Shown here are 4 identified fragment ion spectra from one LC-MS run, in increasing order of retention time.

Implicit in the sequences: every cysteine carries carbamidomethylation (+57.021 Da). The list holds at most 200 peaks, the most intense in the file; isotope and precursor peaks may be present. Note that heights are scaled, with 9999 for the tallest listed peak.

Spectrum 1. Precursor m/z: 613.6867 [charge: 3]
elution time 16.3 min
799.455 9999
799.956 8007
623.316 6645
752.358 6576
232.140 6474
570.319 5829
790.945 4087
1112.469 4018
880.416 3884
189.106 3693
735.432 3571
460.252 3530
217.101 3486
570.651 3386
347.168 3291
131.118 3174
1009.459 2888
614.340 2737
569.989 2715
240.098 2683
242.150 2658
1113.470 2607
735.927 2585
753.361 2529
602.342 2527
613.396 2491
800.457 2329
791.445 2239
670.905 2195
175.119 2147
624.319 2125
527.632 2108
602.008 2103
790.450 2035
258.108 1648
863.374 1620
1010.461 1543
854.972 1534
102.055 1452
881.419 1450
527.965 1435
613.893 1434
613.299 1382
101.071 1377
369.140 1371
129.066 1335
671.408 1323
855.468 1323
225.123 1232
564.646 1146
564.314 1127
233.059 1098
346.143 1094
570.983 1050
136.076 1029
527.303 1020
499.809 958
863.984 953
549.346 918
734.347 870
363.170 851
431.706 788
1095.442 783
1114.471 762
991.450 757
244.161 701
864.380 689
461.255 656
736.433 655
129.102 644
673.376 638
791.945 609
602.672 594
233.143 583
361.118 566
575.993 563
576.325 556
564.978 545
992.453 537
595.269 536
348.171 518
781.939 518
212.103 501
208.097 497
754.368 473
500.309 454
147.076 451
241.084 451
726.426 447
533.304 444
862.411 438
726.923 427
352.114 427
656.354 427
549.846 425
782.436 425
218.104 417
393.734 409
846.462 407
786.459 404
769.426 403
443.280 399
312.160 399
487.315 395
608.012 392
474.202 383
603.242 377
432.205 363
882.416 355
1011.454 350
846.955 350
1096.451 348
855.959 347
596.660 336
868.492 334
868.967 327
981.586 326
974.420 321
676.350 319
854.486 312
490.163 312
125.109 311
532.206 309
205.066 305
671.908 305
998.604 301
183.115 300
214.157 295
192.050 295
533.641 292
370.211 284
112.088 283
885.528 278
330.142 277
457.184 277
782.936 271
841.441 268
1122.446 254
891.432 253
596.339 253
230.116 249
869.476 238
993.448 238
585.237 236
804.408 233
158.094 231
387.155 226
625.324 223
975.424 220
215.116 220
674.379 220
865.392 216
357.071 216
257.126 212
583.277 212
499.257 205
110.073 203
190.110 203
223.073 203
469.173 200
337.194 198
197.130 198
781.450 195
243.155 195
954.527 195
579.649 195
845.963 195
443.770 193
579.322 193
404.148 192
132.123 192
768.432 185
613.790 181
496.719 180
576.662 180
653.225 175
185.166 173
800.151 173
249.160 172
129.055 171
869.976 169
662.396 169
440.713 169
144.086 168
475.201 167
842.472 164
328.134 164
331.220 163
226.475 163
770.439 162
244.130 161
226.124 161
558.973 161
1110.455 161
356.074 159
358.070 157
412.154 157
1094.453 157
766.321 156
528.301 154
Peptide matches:
  LQQEDKVIVLGEGVRR (prob. 99%)
Ion assignments:
- 799.46: y14++
- 799.96: y14++ isotope
- 790.95: y14-NH3++
- 735.43: y13++
- 242.15: b2
- 735.93: y13++ isotope
- 800.46: y14++ 2nd isotope
- 791.45: y14-NH3++ isotope
- 670.91: y12++
- 175.12: y1
- 790.45: y14-H2O++
- 854.97: y15-NH3++
- 102.06: imm E
- 101.07: imm Q
- 671.41: y12++ isotope
- 855.47: y15-NH3++ isotope
- 225.12: b2-NH3
- 527.30: b9++
- 499.81: y9++
- 549.35: y10++
- 244.16: y4++
- 736.43: y13++ 2nd isotope
- 673.38: y6
- 791.95: y14-NH3++ 2nd isotope
- 575.99: y15+++
- 576.33: y15+++ isotope
- 500.31: y9++ isotope
- 726.43: y13-H2O++
- 533.30: y14+++
- 726.92: y13-H2O++ isotope
- 656.35: y6-NH3
- 549.85: y10++ isotope
- 393.73: y7++
- 786.46: y7
- 769.43: y7-NH3
- 487.32: y4
- 608.01: prec-NH3+++
- 868.49: y8-NH3
- 981.59: y9-NH3
- 854.49: y15-H2O++
- 671.91: y12++ 2nd isotope
- 998.60: y9
- 214.16: a2
- 533.64: y14+++ isotope
- 370.21: b3
- 112.09: imm R-NH3
- 885.53: y8
- 841.44: b7
- 158.09: y1-NH3
- 674.38: y6 isotope
- 499.26: b4
- 337.19: y6++
- 243.16: b2 isotope
- 954.53: b8
- 576.66: y15+++ 2nd isotope
- 662.40: y12-NH3++
- 331.22: y2

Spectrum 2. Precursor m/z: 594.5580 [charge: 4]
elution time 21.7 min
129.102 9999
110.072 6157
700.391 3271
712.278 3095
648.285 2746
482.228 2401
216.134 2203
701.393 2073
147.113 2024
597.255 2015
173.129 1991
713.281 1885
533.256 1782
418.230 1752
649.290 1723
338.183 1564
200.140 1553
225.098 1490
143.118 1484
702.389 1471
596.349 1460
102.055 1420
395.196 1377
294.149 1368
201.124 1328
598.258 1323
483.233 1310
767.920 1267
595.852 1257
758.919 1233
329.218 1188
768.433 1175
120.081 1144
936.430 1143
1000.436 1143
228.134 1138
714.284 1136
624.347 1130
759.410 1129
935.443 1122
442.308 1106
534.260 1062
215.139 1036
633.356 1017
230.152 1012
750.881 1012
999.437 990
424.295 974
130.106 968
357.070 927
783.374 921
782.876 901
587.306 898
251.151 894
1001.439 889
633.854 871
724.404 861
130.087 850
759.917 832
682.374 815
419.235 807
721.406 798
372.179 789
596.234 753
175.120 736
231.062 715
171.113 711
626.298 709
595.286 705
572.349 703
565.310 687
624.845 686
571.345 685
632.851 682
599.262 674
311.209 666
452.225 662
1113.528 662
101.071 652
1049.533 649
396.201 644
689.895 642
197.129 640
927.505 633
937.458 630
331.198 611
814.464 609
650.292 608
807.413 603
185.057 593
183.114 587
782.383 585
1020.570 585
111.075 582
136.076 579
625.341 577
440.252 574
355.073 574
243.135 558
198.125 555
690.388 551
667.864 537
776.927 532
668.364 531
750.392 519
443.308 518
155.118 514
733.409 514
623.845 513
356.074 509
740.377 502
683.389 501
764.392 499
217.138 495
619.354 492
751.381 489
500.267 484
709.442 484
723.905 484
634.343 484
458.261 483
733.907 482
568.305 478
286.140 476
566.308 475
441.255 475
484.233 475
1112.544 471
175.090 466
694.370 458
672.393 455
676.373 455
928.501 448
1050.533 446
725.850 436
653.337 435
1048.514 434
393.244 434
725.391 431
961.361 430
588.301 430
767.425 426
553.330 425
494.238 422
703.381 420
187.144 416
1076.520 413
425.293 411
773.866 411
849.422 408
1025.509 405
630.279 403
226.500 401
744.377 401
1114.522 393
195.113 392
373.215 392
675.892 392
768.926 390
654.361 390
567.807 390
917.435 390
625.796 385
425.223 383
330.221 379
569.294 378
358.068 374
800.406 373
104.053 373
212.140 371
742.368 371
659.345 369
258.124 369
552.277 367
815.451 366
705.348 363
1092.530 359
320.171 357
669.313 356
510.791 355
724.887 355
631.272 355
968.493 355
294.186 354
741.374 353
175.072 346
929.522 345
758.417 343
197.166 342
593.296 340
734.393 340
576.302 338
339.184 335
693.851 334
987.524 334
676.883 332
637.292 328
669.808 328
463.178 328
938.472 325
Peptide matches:
  LSKLEEINLSHLSSLNDSTM[+15.9949]K (prob. 99%)
Ion assignments:
- 129.10: y1-H2O
- 110.07: imm H
- 700.39: b6
- 482.23: y4
- 701.39: b6 isotope
- 147.11: y1
- 597.26: y5
- 173.13: a2
- 533.26: y5-CH4SO
- 418.23: y4-CH4SO
- 338.18: int. LSH
- 102.06: imm E
- 395.20: y3
- 294.15: y2
- 201.12: b2
- 598.26: y5 isotope
- 483.23: y4 isotope
- 329.22: b3
- 442.31: b4
- 534.26: y5-CH4SO isotope
- 633.36: b11++ isotope
- 230.15: y2-CH4SO
- 424.30: b4-H2O
- 130.11: y1-H2O isotope
- 633.85: b11++ 2nd isotope
- 130.09: y1-NH3
- 682.37: b6-H2O
- 419.24: y4-CH4SO isotope
- 372.18: int. LEE
- 571.35: b5
- 632.85: b11++
- 599.26: y5 2nd isotope
- 311.21: b3-H2O
- 452.23: int. NLSH
- 396.20: y3 isotope
- 927.51: b8
- 331.20: y3-CH4SO
- 183.11: b2-H2O
- 111.08: imm H isotope
- 443.31: b4 isotope
- 623.85: b11-H2O++
- 723.91: b13-H2O++
- 458.26: int. SKLE
- 484.23: y4 2nd isotope
- 672.39: a6
- 928.50: b8 isotope
- 767.43: b14-H2O++
- 553.33: b5-H2O
- 330.22: b3 isotope
- 104.05: imm M
- 320.17: int. LSH-H2O
- 339.18: int. LSH isotope

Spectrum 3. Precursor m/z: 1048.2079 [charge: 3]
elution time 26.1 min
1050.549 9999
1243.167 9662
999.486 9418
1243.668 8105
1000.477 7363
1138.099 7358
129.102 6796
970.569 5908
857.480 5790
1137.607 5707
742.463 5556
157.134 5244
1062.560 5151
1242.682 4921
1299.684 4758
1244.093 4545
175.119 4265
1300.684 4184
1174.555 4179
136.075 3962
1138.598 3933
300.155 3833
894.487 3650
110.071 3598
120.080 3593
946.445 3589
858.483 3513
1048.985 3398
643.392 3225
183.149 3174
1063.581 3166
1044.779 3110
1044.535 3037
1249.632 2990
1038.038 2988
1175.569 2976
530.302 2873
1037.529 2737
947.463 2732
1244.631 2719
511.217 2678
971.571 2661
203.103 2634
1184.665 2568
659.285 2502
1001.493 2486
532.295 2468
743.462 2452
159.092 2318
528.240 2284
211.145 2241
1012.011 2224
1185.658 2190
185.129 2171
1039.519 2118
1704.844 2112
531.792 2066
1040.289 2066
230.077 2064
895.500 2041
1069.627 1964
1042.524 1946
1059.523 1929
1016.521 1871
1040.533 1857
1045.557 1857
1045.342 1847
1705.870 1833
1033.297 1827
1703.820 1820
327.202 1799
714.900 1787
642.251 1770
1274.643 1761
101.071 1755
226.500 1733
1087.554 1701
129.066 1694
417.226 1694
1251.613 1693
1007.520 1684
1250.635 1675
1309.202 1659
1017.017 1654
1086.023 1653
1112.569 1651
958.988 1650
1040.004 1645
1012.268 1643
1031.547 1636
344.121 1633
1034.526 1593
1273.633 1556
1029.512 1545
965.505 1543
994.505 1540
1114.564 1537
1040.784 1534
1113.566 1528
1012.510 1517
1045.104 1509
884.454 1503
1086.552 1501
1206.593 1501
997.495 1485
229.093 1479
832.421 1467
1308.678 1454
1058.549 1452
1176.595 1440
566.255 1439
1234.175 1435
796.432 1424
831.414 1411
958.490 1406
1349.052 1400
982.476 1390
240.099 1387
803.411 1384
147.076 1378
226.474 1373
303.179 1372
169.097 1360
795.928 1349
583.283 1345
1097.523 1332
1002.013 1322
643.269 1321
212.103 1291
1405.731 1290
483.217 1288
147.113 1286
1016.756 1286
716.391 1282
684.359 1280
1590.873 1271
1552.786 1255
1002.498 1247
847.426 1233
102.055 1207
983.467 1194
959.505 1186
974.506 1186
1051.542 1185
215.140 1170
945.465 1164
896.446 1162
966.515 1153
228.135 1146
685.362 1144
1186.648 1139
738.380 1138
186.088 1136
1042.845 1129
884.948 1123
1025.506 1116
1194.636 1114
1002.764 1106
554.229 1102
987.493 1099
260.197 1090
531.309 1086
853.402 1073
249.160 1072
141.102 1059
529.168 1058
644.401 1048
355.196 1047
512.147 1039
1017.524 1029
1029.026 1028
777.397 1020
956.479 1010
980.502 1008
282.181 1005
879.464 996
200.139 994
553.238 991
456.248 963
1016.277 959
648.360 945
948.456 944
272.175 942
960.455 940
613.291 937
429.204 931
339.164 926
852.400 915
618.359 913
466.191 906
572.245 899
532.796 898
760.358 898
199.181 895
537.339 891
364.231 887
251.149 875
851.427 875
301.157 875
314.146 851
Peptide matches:
  AIDNNMPLPTKEIDYKDDVLDVILNQR (prob. 99%)
Ion assignments:
- 1138.10: y19++ isotope
- 970.57: y8
- 857.48: y7
- 1137.61: y19++
- 742.46: y6
- 157.13: a2
- 1242.68: y21++
- 1299.68: y11
- 175.12: y1
- 1300.68: y11 isotope
- 136.08: imm Y
- 1138.60: y19++ 2nd isotope
- 300.16: b3
- 858.48: y7 isotope
- 643.39: y5
- 530.30: y4
- 511.22: b5-NH3
- 971.57: y8 isotope
- 1184.67: y10
- 659.29: b6
- 743.46: y6 isotope
- 528.24: b5
- 1185.66: y10 isotope
- 185.13: b2
- 1069.63: y9
- 1042.52: prec-NH3+++
- 1705.87: y14
- 327.20: int. PTK
- 642.25: b6-NH3
- 101.07: imm Q
- 417.23: y3
- 344.12: int. DNN
- 965.51: y16-H2O++
- 1234.18: y21-NH3++
- 796.43: y13++ isotope
- 303.18: y2
- 795.93: y13++
- 684.36: int. PTKEID
- 1590.87: y13
- 1552.79: b14
- 102.06: imm E
- 974.51: y16++
- 685.36: int. PTKEID isotope
- 531.31: y4 isotope
- 644.40: y5 isotope
- 456.25: int. PTKE
- 852.40: b8-NH3
- 537.34: int. PLPTK
- 301.16: b3 isotope

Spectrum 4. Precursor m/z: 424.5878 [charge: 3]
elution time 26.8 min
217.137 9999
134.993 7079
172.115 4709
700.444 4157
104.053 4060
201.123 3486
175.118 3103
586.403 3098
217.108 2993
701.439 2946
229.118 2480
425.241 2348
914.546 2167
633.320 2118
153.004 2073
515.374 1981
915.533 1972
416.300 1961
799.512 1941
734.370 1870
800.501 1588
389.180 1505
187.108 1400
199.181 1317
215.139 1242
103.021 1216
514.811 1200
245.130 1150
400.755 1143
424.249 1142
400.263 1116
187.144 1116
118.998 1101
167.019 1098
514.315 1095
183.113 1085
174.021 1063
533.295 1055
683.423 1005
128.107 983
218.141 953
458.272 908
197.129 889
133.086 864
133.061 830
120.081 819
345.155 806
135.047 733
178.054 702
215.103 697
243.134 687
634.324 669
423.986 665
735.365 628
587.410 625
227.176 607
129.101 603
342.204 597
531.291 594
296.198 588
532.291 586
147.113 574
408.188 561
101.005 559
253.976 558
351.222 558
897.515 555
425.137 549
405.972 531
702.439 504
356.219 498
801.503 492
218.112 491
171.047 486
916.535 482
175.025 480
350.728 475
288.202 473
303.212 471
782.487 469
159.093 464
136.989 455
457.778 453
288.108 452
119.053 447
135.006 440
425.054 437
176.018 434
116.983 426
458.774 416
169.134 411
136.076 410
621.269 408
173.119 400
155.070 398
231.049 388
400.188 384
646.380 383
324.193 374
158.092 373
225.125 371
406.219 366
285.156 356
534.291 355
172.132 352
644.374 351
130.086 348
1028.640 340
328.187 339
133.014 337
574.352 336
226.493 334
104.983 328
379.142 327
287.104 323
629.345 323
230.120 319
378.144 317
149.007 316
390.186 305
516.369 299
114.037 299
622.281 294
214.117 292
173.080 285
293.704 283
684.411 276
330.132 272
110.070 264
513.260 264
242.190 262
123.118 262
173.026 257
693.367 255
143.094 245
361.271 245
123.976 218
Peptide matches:
  MILDVNAVLKR (prob. 99%)
Ion assignments:
- 217.14: a2
- 700.44: y6
- 104.05: imm M
- 175.12: y1
- 586.40: y5
- 914.55: y8
- 515.37: y4
- 416.30: y3
- 799.51: y7
- 245.13: b2
- 400.26: y7++
- 514.32: y9++
- 683.42: y6-NH3
- 218.14: a2 isotope
- 587.41: y5 isotope
- 342.20: int. ILD
- 897.52: y8-NH3
- 350.73: y6++
- 303.21: y2
- 782.49: y7-NH3
- 457.78: y8++
- 158.09: y1-NH3
- 285.16: int. VNA
- 328.19: int. LDV
- 293.70: y5++

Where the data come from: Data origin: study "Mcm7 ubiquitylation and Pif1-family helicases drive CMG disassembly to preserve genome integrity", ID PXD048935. Sample species: Saccharomyces cerevisiae. Digest: trypsin. Spectra from Orbitrap Exploris 480.